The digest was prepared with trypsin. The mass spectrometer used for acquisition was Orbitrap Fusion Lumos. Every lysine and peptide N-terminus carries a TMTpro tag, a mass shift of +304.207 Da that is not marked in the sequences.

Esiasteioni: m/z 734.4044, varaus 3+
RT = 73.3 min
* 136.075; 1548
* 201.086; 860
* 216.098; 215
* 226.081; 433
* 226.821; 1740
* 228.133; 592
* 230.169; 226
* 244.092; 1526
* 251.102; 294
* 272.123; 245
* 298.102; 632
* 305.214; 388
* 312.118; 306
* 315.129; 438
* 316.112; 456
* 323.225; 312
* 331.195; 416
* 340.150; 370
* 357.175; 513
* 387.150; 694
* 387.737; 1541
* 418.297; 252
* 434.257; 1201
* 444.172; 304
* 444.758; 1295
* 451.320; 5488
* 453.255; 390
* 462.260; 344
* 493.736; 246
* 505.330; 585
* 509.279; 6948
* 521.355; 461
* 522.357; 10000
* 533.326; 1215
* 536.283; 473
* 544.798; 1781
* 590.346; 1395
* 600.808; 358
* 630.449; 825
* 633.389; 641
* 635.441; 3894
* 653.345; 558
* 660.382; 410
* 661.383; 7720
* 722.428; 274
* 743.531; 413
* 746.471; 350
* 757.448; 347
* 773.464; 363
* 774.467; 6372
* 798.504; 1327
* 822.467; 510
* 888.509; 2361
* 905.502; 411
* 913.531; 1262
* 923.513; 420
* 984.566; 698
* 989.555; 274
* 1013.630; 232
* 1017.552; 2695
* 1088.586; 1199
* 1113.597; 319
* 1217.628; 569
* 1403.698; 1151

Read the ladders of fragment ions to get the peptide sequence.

Precursor m/z 734.4044 at 3+ works out to 2200.191 Da neutral mass.

We read the y series from the C-terminus, starting from water plus a proton (19.018):
y1 451.320: +432.302 = K(+304.21)
y2 522.357: +71.037 = A
y3 635.441: +113.084 = L/I
y4 798.504: +163.063 = Y
y5 913.531: +115.027 = D
y6 984.566: +71.035 = A
MH+ exceeds the last y ion by 1216.63, corresponding to an unresolved gap

b ions, from the N-terminus, starting at a proton (1.007):
b1 434.257: +433.250 = E with the terminal +304.21
b2 533.326: +99.069 = V
b3 590.346: +57.020 = G
b4 661.383: +71.037 = A
b5 774.467: +113.084 = L/I
b6 888.509: +114.042 = N
b7 1017.552: +129.043 = E
b8 1088.586: +71.034 = A
b9 1217.628: +129.042 = E
b ion 1403.698: +186.070 = possibly W, or A + D, or E + G

Calculated mass 2200.187 Da; matched peptide EVGALNEAEADYLAK. Telling L from I takes more than these masses.

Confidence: confident, 99%
Fragment assignments: immonium Y 136.075, int EA 201.086, int NE-CO 216.098, int NE-H2O 226.081, int LN 228.133, int NE 244.092, int AEA 272.123, int EAD-H2O 298.102, cleaved tag 305.214, int NEA 315.129, int EAD 316.112, int LNE 357.175, int AEAD 387.150, b1 434.257, int NEAE 444.172, y1 451.320, a2 505.330, y2 522.357, b2 533.326, b3 590.346, a4 633.389, y3 635.441, b4 661.383, a5 746.471, b5 774.467, y4 798.504, b6 888.509, y5 913.531, y6 984.566, a7 989.555, b7 1017.552, b8 1088.586, b9 1217.628, b11 1403.698